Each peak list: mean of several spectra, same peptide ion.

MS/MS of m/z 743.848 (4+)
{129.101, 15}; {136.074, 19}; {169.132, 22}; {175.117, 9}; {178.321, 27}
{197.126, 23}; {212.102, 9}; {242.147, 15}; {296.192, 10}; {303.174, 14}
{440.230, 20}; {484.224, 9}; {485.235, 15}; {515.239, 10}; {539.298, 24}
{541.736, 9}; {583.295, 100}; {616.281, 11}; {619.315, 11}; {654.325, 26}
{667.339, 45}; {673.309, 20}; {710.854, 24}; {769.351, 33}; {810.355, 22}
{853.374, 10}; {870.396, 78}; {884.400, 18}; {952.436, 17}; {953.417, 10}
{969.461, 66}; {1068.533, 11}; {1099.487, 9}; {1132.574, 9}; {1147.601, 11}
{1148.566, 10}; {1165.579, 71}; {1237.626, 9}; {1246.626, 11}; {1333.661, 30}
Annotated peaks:
129.101  a2
136.074  imm(Y)
175.117  y1
296.192  internal PVV
303.174  y2
440.230  y3
515.239  b5
539.298  y4
541.736  b12-18^2
616.281  b6
673.309  b7
884.400  y7
Peptide matches:
1) VGDKDTGPN[+0.9840]TGGM[+15.9949]GAYSPAPVVTDEVHQR: 90%
Monoisotopic mass: 2971.3618 Da
Share of listed intensity explained: 20%
Residues the ladder does not order: V1-D5, P8-V22, T23-E25

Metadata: Taxon: Escherichia coli. Frag. method: HCD.